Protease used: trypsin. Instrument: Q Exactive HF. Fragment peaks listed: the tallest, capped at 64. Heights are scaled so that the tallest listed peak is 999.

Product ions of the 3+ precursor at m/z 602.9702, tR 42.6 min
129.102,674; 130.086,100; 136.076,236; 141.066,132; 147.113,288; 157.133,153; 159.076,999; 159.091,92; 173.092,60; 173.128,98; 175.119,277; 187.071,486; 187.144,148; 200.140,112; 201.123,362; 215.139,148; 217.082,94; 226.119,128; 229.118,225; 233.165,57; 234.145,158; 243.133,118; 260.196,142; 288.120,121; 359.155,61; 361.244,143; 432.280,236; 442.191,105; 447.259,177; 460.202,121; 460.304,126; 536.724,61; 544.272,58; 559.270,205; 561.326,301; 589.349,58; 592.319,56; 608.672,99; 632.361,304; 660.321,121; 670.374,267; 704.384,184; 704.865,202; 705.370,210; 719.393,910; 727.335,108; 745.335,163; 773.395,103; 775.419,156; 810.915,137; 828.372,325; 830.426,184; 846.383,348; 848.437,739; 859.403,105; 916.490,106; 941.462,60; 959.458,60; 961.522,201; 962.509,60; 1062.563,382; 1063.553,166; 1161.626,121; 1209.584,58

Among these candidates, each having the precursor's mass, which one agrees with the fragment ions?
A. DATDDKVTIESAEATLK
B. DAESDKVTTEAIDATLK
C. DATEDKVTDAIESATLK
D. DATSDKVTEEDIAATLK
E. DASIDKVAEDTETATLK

A - DATDDKVTIESAEATLK.

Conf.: very high
Fragment assignments:
129.102: y1-H2O
130.086: y1-NH3
147.113: y1
159.076: a2
173.092: internal AT
173.128: internal VT-CO
187.071: b2
187.144: internal TI-CO
201.123: internal VT
215.139: internal TI
217.082: internal TD
243.133: internal IE
260.196: y2
288.120: b3
359.155: internal DDK
361.244: y3
432.280: y4
460.202: internal TDDK
561.326: y5
632.361: y6
719.393: y7
727.335: b7-H2O
745.335: b7
810.915: y15++
828.372: b8-H2O
830.426: y8-H2O
846.383: b8
848.437: y8
941.462: b9-H2O
959.458: b9
961.522: y9
1062.563: y10
1161.626: y11